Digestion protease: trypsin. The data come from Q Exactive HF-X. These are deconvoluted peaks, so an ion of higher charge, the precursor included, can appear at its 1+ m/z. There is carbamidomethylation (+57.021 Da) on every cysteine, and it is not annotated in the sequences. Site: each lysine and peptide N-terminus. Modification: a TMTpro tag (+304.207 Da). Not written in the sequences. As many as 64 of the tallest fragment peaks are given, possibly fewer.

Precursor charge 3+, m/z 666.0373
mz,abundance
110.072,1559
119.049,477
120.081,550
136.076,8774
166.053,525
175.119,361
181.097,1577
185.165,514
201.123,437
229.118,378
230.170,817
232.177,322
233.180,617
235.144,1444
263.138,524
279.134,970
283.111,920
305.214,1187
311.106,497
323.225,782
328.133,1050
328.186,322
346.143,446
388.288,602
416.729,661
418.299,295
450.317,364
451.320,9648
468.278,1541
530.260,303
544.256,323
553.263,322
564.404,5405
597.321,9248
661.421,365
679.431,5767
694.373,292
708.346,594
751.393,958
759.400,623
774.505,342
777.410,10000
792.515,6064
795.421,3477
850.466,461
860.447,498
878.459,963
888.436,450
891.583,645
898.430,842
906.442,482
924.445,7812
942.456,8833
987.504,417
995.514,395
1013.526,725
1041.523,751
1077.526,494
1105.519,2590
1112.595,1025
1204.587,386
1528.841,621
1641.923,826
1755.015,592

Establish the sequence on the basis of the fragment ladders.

Precursor m/z 666.0373, charge 3+, neutral mass 1995.090 Da.

For the y series, read from the C-terminus and start from water plus a proton (19.018):
y1 451.320: +432.302 = K(+304.21)
y2 564.404: +113.084 = L/I
y3 679.431: +115.027 = D
y4 792.515: +113.084 = L/I
y5 891.583: +99.068 = V
Interval from the last y ion to the full peptide (MH+): 1104.51 = unidentified residues

Stepping through the b ions from the N-terminus, beginning from a proton (1.007):
b1 468.278: +467.271 = Y with the terminal +304.21
b2 597.321: +129.043 = E
b3 694.373: +97.052 = P
b4 795.421: +101.048 = T
b5 942.456: +147.035 = M(+15.99)
b6 1105.519: +163.063 = Y
b7 1204.587: +99.068 = V

Matched peptide: YEPTM(+15.99)YVLDIK. Calculated mass: 1995.088 Da. Telling L from I takes more than these masses.

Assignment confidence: 0.99
Assignments: immonium Y at 136.08, int. LD-CO at 201.12, int. LD at 229.12, int. YV-CO at 235.14, int. YV at 263.14, int. M(+15.99)Y-CO at 283.11, cleaved tag at 305.21, int. M(+15.99)Y at 311.11, int. PTM(+15.99)-H2O at 328.13, int. VLD at 328.19, int. PTM(+15.99) at 346.14, y1+ at 451.32, b1+ at 468.28, y2+ at 564.40, b2+ at 597.32, y3-H2O+ at 661.42, y3+ at 679.43, b3+ at 694.37, y4-H2O+ at 774.51, b4-H2O+ at 777.41, y4+ at 792.52, b4+ at 795.42, b5-CH4SO+ at 878.46, y5+ at 891.58, b5-H2O+ at 924.45, b5+ at 942.46, b6-CH4SO+ at 1041.52, a6+ at 1077.53, b6+ at 1105.52, b7+ at 1204.59